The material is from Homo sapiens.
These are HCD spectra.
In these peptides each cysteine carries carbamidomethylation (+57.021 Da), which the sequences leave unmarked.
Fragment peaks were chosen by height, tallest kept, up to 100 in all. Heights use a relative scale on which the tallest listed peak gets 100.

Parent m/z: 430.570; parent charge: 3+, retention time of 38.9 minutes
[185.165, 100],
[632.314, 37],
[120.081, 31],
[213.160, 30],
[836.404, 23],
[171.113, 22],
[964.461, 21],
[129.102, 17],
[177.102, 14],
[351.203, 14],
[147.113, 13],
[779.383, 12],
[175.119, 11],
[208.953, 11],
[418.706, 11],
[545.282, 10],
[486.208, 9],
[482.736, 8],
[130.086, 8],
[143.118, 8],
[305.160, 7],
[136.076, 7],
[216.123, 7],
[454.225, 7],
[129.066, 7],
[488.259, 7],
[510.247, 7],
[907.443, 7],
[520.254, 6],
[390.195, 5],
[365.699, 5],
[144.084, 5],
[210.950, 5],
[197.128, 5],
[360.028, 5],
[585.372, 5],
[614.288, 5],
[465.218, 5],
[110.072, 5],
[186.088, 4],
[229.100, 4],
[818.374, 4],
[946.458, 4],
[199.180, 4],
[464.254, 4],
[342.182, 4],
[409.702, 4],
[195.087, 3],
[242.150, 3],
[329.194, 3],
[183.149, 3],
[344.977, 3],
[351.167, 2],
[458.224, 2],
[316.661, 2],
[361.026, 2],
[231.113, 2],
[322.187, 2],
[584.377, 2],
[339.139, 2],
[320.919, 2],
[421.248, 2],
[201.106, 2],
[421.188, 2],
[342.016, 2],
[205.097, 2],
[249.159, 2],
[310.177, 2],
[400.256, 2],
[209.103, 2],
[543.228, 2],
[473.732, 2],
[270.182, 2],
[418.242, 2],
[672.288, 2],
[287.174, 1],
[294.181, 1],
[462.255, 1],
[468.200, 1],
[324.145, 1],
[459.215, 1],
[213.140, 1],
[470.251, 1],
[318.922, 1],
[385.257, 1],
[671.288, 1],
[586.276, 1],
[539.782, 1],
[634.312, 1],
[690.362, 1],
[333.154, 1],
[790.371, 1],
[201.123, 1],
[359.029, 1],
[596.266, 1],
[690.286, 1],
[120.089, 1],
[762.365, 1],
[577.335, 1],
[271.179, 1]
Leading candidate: IVIGAGFSGHGFK - firm
Monoisotopic mass: 1288.6928 Da; Intensity explained: 70%; Backbone bonds with an ion: 11 of 12; Residues the ladder does not order: I1-V2
Assignments: 185.165: a2, 632.314: y6, 120.081: imm F, 213.160: b2, 836.404: y8, 171.113: internal-IG, 964.461: y10, 129.102: y1-H2O, 177.102: internal-GF-CO, 351.203: y3, 147.113: y1, 779.383: y7, 418.706: y8++, 545.282: y5, 482.736: y10++, 130.086: y1-NH3, 143.118: internal-IG-CO, 454.225: y9++, 129.066: internal-GA, 488.259: y4, 907.443: y9, 390.195: y7++, 110.072: imm H, 186.088: internal-GAG, 946.458: y10-H2O, 409.702: y8-H2O++, 195.087: internal-GH, 242.150: internal-IGA, 316.661: y6++, 339.139: internal-SGHG, 205.097: internal-GF, 473.732: y10-H2O++, 270.182: internal-VIG, 294.181: y2, 470.251: b10++, 333.154: internal-GAGF